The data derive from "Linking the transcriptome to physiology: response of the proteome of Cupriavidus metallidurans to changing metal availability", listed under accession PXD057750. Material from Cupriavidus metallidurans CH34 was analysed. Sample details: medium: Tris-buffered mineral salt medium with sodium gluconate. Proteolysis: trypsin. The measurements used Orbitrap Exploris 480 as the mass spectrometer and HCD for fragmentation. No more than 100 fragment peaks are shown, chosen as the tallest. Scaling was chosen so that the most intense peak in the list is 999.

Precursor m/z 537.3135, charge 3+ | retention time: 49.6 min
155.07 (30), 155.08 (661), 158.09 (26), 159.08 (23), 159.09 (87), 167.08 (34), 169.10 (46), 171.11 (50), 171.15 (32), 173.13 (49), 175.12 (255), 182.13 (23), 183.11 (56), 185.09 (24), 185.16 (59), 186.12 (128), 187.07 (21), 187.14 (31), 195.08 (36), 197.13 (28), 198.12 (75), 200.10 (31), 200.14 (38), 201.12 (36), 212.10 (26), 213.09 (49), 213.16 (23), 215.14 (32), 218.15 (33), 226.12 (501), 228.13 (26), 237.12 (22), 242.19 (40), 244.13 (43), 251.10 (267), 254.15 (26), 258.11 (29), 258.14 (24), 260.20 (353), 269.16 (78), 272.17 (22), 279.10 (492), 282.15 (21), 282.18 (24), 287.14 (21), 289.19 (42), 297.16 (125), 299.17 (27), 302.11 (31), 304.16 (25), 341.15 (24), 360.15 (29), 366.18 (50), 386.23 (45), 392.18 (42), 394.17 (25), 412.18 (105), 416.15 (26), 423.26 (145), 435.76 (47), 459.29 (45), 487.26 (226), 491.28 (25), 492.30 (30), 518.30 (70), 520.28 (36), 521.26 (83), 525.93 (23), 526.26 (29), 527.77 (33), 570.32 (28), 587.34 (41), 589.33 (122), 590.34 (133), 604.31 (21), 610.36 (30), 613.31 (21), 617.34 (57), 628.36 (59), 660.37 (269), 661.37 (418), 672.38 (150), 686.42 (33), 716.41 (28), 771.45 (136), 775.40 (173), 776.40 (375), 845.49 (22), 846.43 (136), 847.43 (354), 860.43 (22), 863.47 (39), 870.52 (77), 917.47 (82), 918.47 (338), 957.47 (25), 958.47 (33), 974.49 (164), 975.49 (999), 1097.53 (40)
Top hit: [Carbamidomethyl]-IKEVTPAQVQAVAAK
ID confidence: doubtful, 30%
Runners-up: IK[Carbamidomethyl]EVTPAQVQAVAAK - doubtful, 10%
Localization is not certain.
Measured neutral mass: 1608.919 Da
Assignments under the best match: {"171.11": "b1", "200.14": "y2-H2O", "201.12": "y2-NH3", "218.15": "y2", "282.18": "b2-NH3", "289.19": "y3", "459.29": "y5", "570.32": "y6-NH3", "587.34": "y6", "610.36": "b5-H2O", "628.36": "b5", "661.37": "b12^2", "686.42": "y7"}